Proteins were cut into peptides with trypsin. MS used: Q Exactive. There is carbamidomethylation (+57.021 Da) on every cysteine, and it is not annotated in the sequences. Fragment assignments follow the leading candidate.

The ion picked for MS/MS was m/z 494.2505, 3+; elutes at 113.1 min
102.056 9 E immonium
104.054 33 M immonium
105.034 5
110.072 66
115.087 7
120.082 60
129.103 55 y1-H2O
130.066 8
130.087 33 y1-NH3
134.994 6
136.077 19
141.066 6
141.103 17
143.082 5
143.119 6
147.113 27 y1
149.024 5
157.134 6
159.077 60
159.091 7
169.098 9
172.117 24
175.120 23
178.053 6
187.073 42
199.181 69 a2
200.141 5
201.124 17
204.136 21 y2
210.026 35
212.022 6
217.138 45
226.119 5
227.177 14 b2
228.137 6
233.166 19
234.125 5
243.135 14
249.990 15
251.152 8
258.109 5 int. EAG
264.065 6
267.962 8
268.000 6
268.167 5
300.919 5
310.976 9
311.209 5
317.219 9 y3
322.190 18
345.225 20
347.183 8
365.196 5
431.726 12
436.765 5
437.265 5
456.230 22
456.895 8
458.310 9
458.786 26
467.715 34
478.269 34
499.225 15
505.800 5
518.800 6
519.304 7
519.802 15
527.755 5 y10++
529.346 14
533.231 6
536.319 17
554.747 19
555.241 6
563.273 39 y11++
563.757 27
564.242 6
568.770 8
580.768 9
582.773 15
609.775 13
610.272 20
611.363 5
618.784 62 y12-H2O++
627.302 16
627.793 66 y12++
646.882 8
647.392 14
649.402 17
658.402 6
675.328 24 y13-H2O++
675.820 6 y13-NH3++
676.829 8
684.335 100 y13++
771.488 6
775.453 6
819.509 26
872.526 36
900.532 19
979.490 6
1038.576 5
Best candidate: LLEAGSLPDMVLGK with a calcium ion in place of two protons (+37.947 Da); the site is not settled, probable
Neutral mass: 1479.730 Da